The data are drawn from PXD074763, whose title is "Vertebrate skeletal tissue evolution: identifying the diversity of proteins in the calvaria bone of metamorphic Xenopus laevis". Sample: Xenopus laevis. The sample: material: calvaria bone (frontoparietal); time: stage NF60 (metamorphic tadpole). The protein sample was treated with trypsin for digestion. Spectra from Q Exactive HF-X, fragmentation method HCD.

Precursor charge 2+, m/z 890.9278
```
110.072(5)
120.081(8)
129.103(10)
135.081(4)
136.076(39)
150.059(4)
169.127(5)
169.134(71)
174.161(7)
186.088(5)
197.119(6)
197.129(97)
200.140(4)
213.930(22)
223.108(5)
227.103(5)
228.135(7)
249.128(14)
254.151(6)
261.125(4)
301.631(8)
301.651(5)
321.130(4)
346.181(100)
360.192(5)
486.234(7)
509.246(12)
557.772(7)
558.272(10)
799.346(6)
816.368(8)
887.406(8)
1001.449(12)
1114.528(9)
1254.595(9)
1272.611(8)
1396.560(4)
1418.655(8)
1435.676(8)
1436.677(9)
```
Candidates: {"DKGNAC[Carbamidomethyl]GIANLASYPVM": "90%"}
Mods: carbamidomethylation on C6 | Chemical formula: C75H121N21O25S2 | Mass error: +7.1 ppm | Observed mass: 1779.841 Da | Residues whose order the peaks leave open: D1-A5, C6-I8, A12-S13
Annotation: 136.076 [Imm-Y], 150.059 [y1], 169.134 [internal PV-CO], 186.088 [internal NA], 197.129 [internal PV], 200.140 [internal NL-CO], 227.103 [b2-NH3], 228.135 [internal NL], 249.128 [y2], 261.125 [internal YP], 346.181 [y3], 360.192 [internal YPV], 486.234 [b5], 509.246 [y4], 557.772 [b11(2+)], 799.346 [b8-NH3], 816.368 [b8], 887.406 [b9], 1001.449 [b10], 1114.528 [b11], 1254.595 [b13-H2O], 1272.611 [b13], 1418.655 [b14-NH3], 1435.676 [b14], 1436.677 [b14 isotope]